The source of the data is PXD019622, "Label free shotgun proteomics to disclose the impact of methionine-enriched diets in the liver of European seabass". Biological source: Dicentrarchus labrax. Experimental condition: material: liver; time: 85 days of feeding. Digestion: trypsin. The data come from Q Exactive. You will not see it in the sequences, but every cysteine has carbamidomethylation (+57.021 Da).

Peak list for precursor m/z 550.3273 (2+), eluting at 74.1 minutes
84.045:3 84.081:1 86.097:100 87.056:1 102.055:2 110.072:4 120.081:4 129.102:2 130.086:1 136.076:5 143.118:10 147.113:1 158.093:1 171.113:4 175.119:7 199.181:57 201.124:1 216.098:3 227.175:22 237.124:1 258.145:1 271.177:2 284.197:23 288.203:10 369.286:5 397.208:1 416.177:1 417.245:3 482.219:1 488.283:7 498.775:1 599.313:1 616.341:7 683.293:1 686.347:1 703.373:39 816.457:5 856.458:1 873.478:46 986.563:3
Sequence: LLGISQAEIR
Probability: 0.99
PTMs: none
Formula: C48H86N14O15
Calculated mass: 1098.6397 Da
Error: +0.3 ppm
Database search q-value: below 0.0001
Neutral mass: 1098.640 Da
Marked peaks: imm. E-H2O (84.045); imm. L/I (86.097); imm. E (102.055); int(LG-CO) (143.118); y1-NH3 (158.093); int(LG) (171.113); y1 (175.119); a2 (199.181); int(IS) (201.124); int(SQ) (216.098); b2 (227.175); int(GIS) (258.145); y2-NH3 (271.177); b3 (284.197); y2 (288.203); int(SQAE) (416.177); y3 (417.245); y4 (488.283); y5-NH3 (599.313); y5 (616.341); y6-NH3 (686.347); y6 (703.373); y7 (816.457); y8-NH3 (856.458); y8 (873.478); y9 (986.563)